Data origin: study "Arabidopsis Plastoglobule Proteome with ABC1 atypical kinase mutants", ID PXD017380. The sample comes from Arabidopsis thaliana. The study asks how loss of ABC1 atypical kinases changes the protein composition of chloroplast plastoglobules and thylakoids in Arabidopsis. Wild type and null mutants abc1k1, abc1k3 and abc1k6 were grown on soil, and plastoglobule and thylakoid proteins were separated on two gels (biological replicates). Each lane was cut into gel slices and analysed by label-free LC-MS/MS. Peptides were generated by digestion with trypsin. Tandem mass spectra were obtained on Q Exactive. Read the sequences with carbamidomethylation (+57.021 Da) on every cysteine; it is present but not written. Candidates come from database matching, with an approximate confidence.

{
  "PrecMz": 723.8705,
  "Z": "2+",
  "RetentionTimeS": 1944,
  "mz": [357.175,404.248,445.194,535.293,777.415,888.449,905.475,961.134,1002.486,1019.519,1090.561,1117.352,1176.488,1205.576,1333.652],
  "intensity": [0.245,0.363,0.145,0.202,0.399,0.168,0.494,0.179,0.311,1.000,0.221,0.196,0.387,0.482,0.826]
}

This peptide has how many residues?
The peptide has 14 residues.

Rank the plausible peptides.
IGADANQELMSGIK
Confidence: high, 99%
Runners-up: -

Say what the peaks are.
- y4, 404.248
- y5, 535.293
- y7, 777.415
- y8, 905.475
- y9, 1019.519
- y10, 1090.561
- y11, 1205.576
- y13, 1333.652
- b4, 357.175
- y8-17, 888.449
- y9-17, 1002.486

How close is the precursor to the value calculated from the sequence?
The calculated m/z comes out at 723.8665, for an error of +5.5 ppm.